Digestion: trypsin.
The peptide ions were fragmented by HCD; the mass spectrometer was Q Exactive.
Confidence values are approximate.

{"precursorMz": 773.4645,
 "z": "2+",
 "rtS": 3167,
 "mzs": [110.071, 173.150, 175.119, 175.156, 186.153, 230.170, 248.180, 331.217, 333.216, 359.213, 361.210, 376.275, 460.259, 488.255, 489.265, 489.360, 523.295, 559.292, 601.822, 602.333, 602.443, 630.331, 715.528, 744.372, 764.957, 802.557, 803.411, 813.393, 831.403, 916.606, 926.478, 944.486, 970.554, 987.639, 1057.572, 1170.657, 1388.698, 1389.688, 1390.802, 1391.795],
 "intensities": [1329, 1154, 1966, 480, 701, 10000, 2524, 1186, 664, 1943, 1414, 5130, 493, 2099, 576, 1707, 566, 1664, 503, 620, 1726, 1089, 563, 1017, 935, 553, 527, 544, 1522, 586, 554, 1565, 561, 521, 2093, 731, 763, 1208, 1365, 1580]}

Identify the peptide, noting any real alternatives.
(tmt)-EEAANSILIK(tmt)
Match confidence: near certain

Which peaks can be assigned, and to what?
- 230.170: cleaved tag
- 331.217: a1
- 359.213: b1
- 376.275: y1
- 460.259: a2
- 488.255: b2
- 489.360: y2
- 559.292: b3
- 602.333: a4
- 602.443: y3
- 630.331: b4
- 715.528: y4
- 744.372: b5
- 764.957: parent-NH3²⁺
- 802.557: y5
- 803.411: a6
- 813.393: b6-H2O
- 831.403: b6
- 916.606: y6
- 926.478: b7-H2O
- 944.486: b7
- 987.639: y7
- 1057.572: b8
- 1170.657: b9